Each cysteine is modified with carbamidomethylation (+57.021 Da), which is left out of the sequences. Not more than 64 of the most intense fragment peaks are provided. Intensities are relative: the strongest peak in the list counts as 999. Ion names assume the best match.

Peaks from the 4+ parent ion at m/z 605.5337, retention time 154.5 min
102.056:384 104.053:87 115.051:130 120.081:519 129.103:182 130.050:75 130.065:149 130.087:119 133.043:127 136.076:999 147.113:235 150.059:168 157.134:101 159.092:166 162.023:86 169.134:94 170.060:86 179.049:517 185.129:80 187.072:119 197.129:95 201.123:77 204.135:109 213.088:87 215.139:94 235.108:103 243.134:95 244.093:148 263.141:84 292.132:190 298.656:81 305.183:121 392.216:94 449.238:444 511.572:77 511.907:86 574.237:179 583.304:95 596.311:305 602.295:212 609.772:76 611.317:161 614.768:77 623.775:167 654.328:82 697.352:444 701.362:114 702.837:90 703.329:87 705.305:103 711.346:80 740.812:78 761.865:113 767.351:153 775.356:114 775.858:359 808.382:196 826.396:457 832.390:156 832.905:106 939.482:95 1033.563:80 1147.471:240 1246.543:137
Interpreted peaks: 102.056 = immonium E | 104.053 = immonium M | 115.051 = b2 | 120.081 = immonium F | 129.103 = y1-H2O | 130.087 = y1-NH3 | 136.076 = immonium Y | 147.113 = y1 | 157.134 = int(AI-CO) | 185.129 = int(AI) | 187.072 = int(GE) | 204.135 = y2 | 215.139 = int(IE-CO) | 235.108 = int(YA) | 243.134 = int(IE) | 244.093 = b3 | 263.141 = int(VY) | 292.132 = int(FGS) | 298.656 = y6^2 | 305.183 = y3 | 392.216 = y4 | 449.238 = y5 | 574.237 = b11^2 | 596.311 = y6 | 614.768 = b12-H2O^2 | 623.775 = b12^2 | 697.352 = y7 | 705.305 = b13^2 | 808.382 = y8-H2O | 826.396 = y8 | 939.482 = y9 | 1147.471 = b11 | 1246.543 = b12
Sequence: GGEATRMEEGEVYAIETFGSTGK [secure]
PTMs: none
Chemical formula: C102H159N27O39S
Monoisotopic mass: 2418.1009 Da
Precursor mass error: +2.0 ppm
Bonds covered: 14 of 22
Protein match: Methionine aminopeptidase 2 (METAP2, P50579)
Precursor neutral mass: 2418.106 Da
Order not shown by the fragments: A4-E11

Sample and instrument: Species sampled: Homo sapiens. Experimental condition: material: colorectal tissue, microdissected cells (FFPE); clinical group: adenoma. Enzymatic digestion was performed using trypsin. The fragmentation method was HCD.